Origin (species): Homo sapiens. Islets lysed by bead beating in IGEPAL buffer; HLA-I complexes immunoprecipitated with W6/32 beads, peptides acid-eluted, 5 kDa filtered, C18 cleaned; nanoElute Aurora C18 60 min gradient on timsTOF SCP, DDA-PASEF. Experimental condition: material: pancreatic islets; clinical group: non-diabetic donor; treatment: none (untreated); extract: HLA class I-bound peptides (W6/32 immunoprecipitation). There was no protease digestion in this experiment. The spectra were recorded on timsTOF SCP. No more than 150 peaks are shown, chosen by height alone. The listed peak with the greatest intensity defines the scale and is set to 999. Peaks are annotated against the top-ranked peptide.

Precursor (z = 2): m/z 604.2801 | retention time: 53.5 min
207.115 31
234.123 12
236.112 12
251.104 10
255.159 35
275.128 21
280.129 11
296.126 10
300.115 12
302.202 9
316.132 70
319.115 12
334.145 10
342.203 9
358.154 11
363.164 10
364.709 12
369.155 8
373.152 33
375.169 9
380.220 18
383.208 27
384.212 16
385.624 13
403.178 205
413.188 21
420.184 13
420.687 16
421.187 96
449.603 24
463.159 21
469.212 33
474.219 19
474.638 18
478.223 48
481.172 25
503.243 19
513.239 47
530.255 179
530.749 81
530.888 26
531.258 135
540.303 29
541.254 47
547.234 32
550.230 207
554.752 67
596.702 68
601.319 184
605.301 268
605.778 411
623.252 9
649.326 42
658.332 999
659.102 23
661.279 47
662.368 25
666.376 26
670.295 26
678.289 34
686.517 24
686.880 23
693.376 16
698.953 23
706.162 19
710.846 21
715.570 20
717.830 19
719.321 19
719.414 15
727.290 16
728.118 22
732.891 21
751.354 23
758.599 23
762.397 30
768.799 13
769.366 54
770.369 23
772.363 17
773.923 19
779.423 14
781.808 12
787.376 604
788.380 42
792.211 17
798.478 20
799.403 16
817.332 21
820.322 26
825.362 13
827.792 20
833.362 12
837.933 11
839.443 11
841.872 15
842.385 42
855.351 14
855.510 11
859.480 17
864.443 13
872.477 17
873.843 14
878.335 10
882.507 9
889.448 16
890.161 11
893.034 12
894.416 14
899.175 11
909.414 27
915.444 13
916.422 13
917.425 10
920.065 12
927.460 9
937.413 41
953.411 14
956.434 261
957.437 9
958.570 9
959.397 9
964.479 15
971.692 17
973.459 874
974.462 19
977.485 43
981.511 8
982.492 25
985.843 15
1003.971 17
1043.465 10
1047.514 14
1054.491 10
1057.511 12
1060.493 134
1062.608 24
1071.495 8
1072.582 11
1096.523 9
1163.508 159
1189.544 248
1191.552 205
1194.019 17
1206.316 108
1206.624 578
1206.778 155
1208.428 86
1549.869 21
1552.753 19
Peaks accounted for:
ion	m/z
y3	383.21
y5	601.32
y6	658.33
y7	787.38
y8	973.46
y9	1060.49
y9^2	530.75
b3	421.19
b4	550.23
b6	678.29
b7	825.36
b8	953.41
y4-NH3	513.24
y7-H2O	769.37
y8-NH3	956.43
y8-H2O^2	478.22
y9-NH3	1043.47
b3-H2O	403.18
a2	207.12
internal WE	316.13
internal WEG	373.15
internal FQH	413.19
y7-H2O iso1	770.37
y7 iso1	788.38
y8-NH3 iso1	957.44
y8 iso1	974.46
Peptide call: FSWEGAFQHV
Match confidence: high, 99%
Next best: none
Theoretical neutral mass: 1206.5458 Da
Precursor mass error: -0.1 ppm
Matched intensity: 47%
Bonds covered: 8 of 9
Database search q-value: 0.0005
Source protein: Elongation factor 1-gamma (EEF1G, P26641)
Protein positions: 417-426
Organism: Homo sapiens
Residues whose order the peaks leave open: H9-V10